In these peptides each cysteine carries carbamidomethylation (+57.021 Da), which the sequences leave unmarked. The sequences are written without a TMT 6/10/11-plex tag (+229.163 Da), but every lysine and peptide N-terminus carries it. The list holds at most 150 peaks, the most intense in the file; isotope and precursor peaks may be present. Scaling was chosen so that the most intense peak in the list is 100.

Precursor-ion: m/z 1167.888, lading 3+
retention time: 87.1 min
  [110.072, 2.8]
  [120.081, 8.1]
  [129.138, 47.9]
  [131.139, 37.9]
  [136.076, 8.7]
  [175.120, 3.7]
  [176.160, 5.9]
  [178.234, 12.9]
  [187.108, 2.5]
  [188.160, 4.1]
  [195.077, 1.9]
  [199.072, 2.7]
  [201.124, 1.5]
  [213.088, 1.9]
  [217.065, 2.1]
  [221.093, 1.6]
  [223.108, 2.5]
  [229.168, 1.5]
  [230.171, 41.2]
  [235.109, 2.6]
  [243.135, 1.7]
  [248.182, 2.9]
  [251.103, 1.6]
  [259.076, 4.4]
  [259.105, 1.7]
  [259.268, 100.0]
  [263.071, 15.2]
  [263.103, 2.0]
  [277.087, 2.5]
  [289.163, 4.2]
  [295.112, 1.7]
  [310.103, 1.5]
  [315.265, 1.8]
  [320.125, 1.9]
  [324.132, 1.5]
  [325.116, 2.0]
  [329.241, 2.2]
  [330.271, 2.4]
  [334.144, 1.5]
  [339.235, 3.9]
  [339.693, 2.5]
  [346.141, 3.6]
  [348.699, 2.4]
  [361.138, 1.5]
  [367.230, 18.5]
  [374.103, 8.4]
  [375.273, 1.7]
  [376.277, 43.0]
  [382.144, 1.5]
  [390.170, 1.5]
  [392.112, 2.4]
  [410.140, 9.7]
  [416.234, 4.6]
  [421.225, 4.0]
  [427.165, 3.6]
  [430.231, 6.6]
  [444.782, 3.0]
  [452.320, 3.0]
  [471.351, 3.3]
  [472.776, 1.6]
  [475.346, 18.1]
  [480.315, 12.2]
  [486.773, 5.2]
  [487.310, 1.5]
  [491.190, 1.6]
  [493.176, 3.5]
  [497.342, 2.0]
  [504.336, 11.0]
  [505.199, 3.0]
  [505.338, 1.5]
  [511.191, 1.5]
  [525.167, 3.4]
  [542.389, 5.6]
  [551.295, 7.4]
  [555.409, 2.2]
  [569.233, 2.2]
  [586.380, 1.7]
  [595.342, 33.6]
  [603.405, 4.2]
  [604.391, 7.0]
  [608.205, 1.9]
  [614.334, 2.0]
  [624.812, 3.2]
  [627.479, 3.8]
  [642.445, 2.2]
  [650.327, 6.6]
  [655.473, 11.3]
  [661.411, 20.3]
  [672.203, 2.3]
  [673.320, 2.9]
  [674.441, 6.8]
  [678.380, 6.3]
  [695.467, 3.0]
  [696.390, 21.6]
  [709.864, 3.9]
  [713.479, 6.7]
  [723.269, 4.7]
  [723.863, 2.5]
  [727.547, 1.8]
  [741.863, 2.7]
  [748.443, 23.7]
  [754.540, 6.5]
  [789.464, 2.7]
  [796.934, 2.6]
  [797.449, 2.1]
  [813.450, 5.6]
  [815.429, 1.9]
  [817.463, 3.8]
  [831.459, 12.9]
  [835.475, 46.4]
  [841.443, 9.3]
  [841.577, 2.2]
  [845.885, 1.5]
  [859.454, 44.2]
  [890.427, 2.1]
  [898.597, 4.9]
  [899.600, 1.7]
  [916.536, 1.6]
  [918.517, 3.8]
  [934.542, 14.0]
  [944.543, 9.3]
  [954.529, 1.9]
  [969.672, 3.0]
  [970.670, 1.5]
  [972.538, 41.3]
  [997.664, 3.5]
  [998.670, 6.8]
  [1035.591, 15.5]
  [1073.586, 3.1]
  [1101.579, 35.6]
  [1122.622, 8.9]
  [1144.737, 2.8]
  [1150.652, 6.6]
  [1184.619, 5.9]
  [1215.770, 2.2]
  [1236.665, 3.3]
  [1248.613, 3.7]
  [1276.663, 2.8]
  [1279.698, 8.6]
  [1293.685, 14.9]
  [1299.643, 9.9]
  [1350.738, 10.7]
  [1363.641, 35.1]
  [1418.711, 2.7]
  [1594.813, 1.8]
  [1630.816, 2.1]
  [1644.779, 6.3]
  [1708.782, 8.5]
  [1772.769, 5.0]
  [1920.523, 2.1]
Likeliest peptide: HIDTYLEM(+15.99)DFM(+15.99)DVSSYGNSTVSSGEVK (99%)
Modifications: oxidation on M8 and oxidation on M11; Calculated mass: 3500.6369 Da; Cleavages seen: 22 of 26; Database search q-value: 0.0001; Organism: Bacillus subtilis; Precursor neutral mass: 3500.642 Da; Stretches of unproven order: F10-D12, S14-Y16
Identified fragments:
ion	m/z
reporter ion	129.138
y6	835.475
b5	859.454
y1	376.277
b6	972.538
whole tag	230.171
reporter ion	131.139
b7	1101.579
b9	1363.641
b3	595.342
y5	748.443
b4	696.390
y4	661.411
b1	367.230
y2	475.346
y8	1035.591
internal M(+15.99)D	263.071
y11	1293.685
y7	934.542
a5	831.459
b2	480.315
b9-64	1299.643
internal M(+15.99)DF	410.140
b5-18	841.443
a6	944.543
y9	1122.622
Y immonium	136.076
b12-64	1708.782
internal EM(+15.99)D-18	374.103
F immonium	120.081
b7(2+)	551.295
y3	604.391
b5(2+)	430.231
b4-18	678.380
b8-64	1184.619
b6(2+)	486.773
b12	1772.769
internal EM(+15.99)-18	259.076
b5-18(2+)	421.225
a1	339.235
y6-18	817.463
b8	1248.613
internal DFM(+15.99)D	525.167
y10	1236.665
b8(2+)	624.812
a7	1073.586
internal LEM(+15.99)D	505.199
a2	452.320
b9-18(2+)	673.320
y11-17	1276.663
H immonium	110.072
internal DF-28	235.109
internal VS	187.108
internal SY-28	223.108
internal EM(+15.99)	277.087
b4-18(2+)	339.693
b4(2+)	348.699
internal EM(+15.99)D	392.112
y14	1630.816
internal DF	263.103
b6-18	954.529
y3-18	586.380
internal FM(+15.99)	295.112
internal LE	243.135
internal GNS	259.105
y7-18	916.536
internal SY	251.103
internal YG	221.093
internal SSGE	361.138
internal TV	201.124
internal LEM(+15.99)	390.170

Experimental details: Sample from Bacillus subtilis PY79. Sample details: strain: PY79; material: mature spores; extract: high pH reversed-phase peptide fraction; fraction: 3. The enzyme used for digestion was trypsin. For these measurements the instrument was Orbitrap Fusion.